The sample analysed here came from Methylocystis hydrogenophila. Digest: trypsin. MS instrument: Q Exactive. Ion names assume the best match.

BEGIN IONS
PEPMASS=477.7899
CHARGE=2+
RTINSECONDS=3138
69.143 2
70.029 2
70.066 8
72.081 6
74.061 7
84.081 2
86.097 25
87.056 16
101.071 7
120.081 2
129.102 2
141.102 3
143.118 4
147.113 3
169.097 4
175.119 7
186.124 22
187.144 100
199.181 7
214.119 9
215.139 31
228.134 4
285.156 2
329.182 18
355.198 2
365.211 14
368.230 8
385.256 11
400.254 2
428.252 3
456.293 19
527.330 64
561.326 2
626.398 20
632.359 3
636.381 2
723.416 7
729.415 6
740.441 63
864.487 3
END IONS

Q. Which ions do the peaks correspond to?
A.
y1 +R	175.119
y3 +PL	385.256
y4 +A	456.293
y5 +A	527.330
y6 +V	626.398
y7 +N	740.441
b2 +TL	215.139
b3 +N	329.182
b4 +V	428.252
y3-NH3	368.230
y7-NH3	723.416
a1	74.061
a2	187.144
a4	400.254
internal AP-CO	141.102
internal AP	169.097
internal NV-CO	186.124
internal NV	214.119
internal LN	228.134
internal NVA	285.156
P immonium	70.066
V immonium	72.081
L/I immonium	86.097
N immonium	87.056

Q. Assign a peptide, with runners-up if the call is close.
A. TLNVAAPLR
Probability correct: 99%
Lower-ranked matches: none